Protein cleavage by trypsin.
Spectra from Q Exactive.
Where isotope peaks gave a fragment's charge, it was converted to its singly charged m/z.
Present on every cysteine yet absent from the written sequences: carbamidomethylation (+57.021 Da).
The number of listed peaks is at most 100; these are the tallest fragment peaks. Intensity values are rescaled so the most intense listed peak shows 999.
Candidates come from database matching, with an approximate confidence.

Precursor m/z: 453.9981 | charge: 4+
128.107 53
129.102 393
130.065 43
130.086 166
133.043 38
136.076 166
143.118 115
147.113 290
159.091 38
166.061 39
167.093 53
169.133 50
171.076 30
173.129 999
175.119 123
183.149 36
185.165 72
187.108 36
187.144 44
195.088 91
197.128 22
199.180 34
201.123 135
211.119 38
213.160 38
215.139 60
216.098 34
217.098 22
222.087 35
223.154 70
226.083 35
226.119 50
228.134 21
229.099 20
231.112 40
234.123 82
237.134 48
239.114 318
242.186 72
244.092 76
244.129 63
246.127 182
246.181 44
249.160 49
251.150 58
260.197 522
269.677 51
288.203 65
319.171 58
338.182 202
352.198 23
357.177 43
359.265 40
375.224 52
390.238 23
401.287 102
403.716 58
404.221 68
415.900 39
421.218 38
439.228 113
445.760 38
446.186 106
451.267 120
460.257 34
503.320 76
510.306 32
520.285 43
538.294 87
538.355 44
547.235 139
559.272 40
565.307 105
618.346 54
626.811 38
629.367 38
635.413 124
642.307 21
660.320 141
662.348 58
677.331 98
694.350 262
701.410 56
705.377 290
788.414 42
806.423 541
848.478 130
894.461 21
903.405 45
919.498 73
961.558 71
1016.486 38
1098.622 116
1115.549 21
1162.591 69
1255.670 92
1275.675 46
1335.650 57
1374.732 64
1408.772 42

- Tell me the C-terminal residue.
  Lysine, K.

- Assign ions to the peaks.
  y1 +K (147.113), y2 +L (260.197), y3 +D (375.224), y4 +K (503.320), y5 +D (618.346), y6 +S (705.377), y7 +T (806.423), y7++ (403.716), y8 +L (919.498), y8++ (460.257), y10 +NE (1162.591), y11 +L (1275.675), y12 +V (1374.732), b2 +SL (201.123), b4 +TH (439.228), b5 +V (538.294), b8 +LNE (894.461), y1-H2O (129.102), y1-NH3 (130.086), y2-H2O (242.186), y7-H2O (788.414), b4-H2O (421.218), b5-H2O (520.285), a2 (173.129), a5 (510.306), internal VL-CO (185.165), internal LT-CO (187.144), internal LT-H2O (197.128), internal TH-CO (211.119), internal VL (213.160), internal LT (215.139), internal NE-CO (216.098), internal NE-H2O (226.083), internal LN (228.134), internal HV (237.134), internal TH (239.114), internal NE (244.092), internal DK (244.129), internal THV (338.182), internal LTH (352.198), internal LNE (357.177), internal SDKD (446.186), internal LTHV (451.267)

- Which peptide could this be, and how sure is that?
    SLTHVLNELTSDKDLK (prob. 0.99)

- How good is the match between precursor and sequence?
  We calculate m/z 453.9980, so the error is +0.2 ppm.

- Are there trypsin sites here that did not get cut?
  1 missed: after K13.

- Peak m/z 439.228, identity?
  The peak at m/z 439.228 is b4: the first 4 residues (SLTH), charge 1+.